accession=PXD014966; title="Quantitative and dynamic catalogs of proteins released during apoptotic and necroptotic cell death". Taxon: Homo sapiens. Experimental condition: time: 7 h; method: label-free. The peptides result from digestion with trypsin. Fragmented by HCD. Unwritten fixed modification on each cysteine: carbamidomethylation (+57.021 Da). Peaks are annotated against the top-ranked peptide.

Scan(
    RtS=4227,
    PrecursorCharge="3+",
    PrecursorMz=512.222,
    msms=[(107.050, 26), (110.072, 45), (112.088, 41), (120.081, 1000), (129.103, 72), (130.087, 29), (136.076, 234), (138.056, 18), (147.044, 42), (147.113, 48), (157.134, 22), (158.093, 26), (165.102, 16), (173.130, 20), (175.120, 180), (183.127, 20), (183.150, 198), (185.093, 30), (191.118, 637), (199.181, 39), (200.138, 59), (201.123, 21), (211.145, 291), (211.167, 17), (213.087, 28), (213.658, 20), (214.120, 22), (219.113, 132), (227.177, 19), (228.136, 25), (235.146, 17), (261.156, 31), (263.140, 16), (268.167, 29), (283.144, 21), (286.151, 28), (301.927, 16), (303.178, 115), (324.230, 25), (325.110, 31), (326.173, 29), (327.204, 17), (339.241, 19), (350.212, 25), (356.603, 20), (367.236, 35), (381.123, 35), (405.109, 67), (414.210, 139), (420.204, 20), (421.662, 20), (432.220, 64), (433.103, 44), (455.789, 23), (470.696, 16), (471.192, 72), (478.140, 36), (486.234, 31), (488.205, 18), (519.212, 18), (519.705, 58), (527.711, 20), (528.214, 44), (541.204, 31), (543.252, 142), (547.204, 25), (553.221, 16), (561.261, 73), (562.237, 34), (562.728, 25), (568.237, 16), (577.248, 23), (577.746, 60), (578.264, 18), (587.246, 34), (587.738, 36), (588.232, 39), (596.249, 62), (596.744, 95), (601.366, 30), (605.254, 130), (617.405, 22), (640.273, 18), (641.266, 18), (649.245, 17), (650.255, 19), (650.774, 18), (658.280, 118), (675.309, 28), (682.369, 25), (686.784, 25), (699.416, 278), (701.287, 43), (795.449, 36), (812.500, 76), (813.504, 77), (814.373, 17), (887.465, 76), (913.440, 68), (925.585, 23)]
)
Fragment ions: none
Peptide call: no peptide assigned